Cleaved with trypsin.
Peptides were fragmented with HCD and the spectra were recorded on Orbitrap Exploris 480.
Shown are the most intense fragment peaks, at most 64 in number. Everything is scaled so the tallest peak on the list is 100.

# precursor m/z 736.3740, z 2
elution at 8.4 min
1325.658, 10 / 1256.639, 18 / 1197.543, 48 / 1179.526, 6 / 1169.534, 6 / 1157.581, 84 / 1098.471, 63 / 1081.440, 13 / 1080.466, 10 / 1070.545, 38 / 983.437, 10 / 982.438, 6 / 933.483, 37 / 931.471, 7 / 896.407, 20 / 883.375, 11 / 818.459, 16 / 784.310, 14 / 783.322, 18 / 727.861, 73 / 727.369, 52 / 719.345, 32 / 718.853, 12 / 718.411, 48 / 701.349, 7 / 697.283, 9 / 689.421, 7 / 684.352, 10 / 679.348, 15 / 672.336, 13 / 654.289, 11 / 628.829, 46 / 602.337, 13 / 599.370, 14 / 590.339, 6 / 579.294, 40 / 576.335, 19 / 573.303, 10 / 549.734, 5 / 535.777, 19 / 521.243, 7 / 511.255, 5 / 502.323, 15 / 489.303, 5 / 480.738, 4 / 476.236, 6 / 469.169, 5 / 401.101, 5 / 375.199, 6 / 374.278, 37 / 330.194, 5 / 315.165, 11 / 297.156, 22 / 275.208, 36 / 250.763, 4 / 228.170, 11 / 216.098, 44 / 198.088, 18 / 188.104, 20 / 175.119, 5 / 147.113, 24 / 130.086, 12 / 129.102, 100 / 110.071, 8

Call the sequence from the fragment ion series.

The 2+ precursor at m/z 736.3740 corresponds to a neutral mass of 1470.733 Da.

We read the y series from the C-terminus, starting from water plus a proton (19.018):
y1 147.113: +128.095 = K
y2 275.208: +128.095 = K
y3 374.278: +99.070 = V
y4 489.303: +115.025 = D
y5 576.335: +87.032 = S
y6 689.421: +113.086 = L/I
y7 818.459: +129.038 = E
y8 933.483: +115.024 = D
y9 1070.545: +137.062 = H
y10 1157.581: +87.036 = S
y11 1256.639: +99.058 = V
Between the last y ion and the whole peptide (MH+): 215.10 = maybe N + T, or Q + S; order not shown

b-ion series, N-terminus onward, starting at 1.007 (a proton):
b2 216.098: +215.091 = maybe N + T, or Q + S; order not shown
b3 315.165: +99.067 = V
b? 654.289: +339.124 = an unassigned stretch
b? 783.322: +129.033 = E
b? 896.407: +113.085 = L/I
b? 983.437: +87.030 = S
b? 1098.471: +115.034 = D
b? 1197.543: +99.072 = V
b? 1325.658: +128.115 = K
Step from the last b ion to MH+ less water: 128.07 = K

Sequence with mass gaps: (215.091 Da)VSHDELSDVKK. Any L could be I.

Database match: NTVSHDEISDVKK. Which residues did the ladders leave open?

215.091: NT, 215.091 by calculation
The peptide's calculated mass is 1470.731 Da.

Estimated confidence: 0.99
Fragment annotation: 110.071 imm. H | 129.102 y1-H2O | 130.086 y1-NH3 | 147.113 y1 | 188.104 a2 | 198.088 b2-H2O | 216.098 b2 | 228.170 VK internal | 275.208 y2 | 297.156 b3-H2O | 315.165 b3 | 374.278 y3 | 469.169 SHDE internal | 489.303 y4 | 521.243 b5-H2O | 535.777 y9²⁺ | 549.734 b10²⁺ | 576.335 y5 | 579.294 y10²⁺ | 628.829 y11²⁺ | 654.289 b6 | 679.348 y12²⁺ | 689.421 y6 | 727.369 p-H2O²⁺ | 727.861 p-NH3²⁺ | 783.322 b7 | 818.459 y7 | 896.407 b8 | 933.483 y8 | 983.437 b9 | 1070.545 y9 | 1080.466 b10-H2O | 1081.440 b10-NH3 | 1098.471 b10 | 1157.581 y10 | 1179.526 b11-H2O | 1197.543 b11 | 1256.639 y11 | 1325.658 b12